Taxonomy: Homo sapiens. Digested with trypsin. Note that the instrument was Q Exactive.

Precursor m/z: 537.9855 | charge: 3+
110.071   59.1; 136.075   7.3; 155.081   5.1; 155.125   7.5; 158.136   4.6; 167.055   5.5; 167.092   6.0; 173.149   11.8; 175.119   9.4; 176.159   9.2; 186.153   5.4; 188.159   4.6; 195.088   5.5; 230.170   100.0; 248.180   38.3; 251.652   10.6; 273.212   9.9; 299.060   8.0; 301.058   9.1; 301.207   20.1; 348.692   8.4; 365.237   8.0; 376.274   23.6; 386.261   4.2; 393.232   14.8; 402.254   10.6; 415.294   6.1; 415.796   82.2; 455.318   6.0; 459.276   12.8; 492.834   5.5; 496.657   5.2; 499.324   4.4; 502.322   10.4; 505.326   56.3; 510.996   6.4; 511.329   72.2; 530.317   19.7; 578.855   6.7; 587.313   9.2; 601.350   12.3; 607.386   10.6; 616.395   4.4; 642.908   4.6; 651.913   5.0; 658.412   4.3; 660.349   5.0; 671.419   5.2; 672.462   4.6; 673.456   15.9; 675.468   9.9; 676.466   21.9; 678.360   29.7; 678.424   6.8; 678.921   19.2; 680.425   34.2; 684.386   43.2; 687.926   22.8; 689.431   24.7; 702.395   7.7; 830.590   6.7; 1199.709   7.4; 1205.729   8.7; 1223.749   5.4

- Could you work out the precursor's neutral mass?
  A neutral mass of 1610.935 Da follows from (m/z − 1.00728) × 3.

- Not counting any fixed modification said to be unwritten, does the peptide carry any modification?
  Yes, namely a TMT 6/10/11-plex tag on the N-terminus, phosphorylation on T6, a TMT 6/10/11-plex tag on K8 and a TMT 6/10/11-plex tag on K9.

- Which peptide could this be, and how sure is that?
  [TMT6plex]-ATGAAT[Phospho]PK[TMT6plex]K[TMT6plex] (prob. 0.99)

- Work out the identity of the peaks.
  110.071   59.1 [unknown]; 136.075   7.3 [unknown]; 155.081   5.1 [unknown]; 155.125   7.5 [unknown]; 158.136   4.6 [unknown]; 167.055   5.5 [unknown]; 167.092   6.0 [unknown]; 173.149   11.8 [unknown]; 175.119   9.4 [unknown]; 176.159   9.2 [unknown]; 186.153   5.4 [unknown]; 188.159   4.6 [unknown]; 195.088   5.5 [unknown]; 230.170   100.0 [tag ion]; 248.180   38.3 [unknown]; 251.652   10.6 [unknown]; 273.212   9.9 [a1]; 299.060   8.0 [unknown]; 301.058   9.1 [unknown]; 301.207   20.1 [b1]; 348.692   8.4 [unknown]; 365.237   8.0 [unknown]; 376.274   23.6 [y1]; 386.261   4.2 [unknown]; 393.232   14.8 [unknown]; 402.254   10.6 [b2]; 415.294   6.1 [unknown]; 415.796   82.2 [y3^2+]; 455.318   6.0 [unknown]; 459.276   12.8 [b3]; 492.834   5.5 [y5-H3PO4^2+]; 496.657   5.2 [unknown]; 499.324   4.4 [unknown]; 502.322   10.4 [unknown]; 505.326   56.3 [p-H3PO4^3+]; 510.996   6.4 [unknown]; 511.329   72.2 [unknown]; 530.317   19.7 [b4]; 578.855   6.7 [unknown]; 587.313   9.2 [unknown]; 601.350   12.3 [b5]; 607.386   10.6 [y8-H3PO4^2+]; 616.395   4.4 [unknown]; 642.908   4.6 [unknown]; 651.913   5.0 [unknown]; 658.412   4.3 [unknown]; 660.349   5.0 [unknown]; 671.419   5.2 [unknown]; 672.462   4.6 [unknown]; 673.456   15.9 [unknown]; 675.468   9.9 [unknown]; 676.466   21.9 [unknown]; 678.360   29.7 [unknown]; 678.424   6.8 [unknown]; 678.921   19.2 [unknown]; 680.425   34.2 [unknown]; 684.386   43.2 [b6-H3PO4]; 687.926   22.8 [unknown]; 689.431   24.7 [unknown]; 702.395   7.7 [unknown]; 830.590   6.7 [y3]; 1199.709   7.4 [unknown]; 1205.729   8.7 [unknown]; 1223.749   5.4 [unknown]

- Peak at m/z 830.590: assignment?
  That peak, m/z 830.590, is y3: the last 3 residues (PKK), charge 1+.